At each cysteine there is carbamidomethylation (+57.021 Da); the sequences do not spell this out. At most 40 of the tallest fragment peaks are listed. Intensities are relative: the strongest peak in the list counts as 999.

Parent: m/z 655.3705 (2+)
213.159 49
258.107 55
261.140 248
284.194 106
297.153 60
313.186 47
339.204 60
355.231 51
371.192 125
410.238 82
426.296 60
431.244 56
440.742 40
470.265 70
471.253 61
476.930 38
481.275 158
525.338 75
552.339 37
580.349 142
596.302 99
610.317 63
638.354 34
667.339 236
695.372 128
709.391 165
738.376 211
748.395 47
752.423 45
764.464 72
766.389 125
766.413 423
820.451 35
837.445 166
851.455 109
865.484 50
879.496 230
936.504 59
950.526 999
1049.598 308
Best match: VLAADPAAGLAVLE
Probability: 99%
Elemental formula: C59H100N14O19; Mass error: -1.9 ppm; Explained intensity: 63%; Backbone bonds with an ion: 10 of 13; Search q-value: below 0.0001; Observed mass: 1308.726 Da; Termini: one end was not made by the enzyme
Annotated peaks: 213.159 is b2, 258.107 is int. AAD, 261.140 is y2, 284.194 is b3, 297.153 is int. PAAG, 313.186 is int. AAGL, 355.231 is b4, 371.192 is int. LAAD, 410.238 is int. PAAGL, 431.244 is y4, 470.265 is b5, 481.275 is int. PAAGLA, 638.354 is b7, 709.391 is b8, 748.395 is b9-H2O, 766.413 is b9, 879.496 is b10, 950.526 is b11, 1049.598 is b12

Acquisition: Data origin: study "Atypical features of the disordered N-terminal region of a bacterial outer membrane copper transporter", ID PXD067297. The specimen is from Caulobacter vibrioides NA1000. Conditions of this sample: strain: NA1000; medium: PYE. Enzymatic digestion was performed using trypsin. The peptides were measured on timsTOF Pro.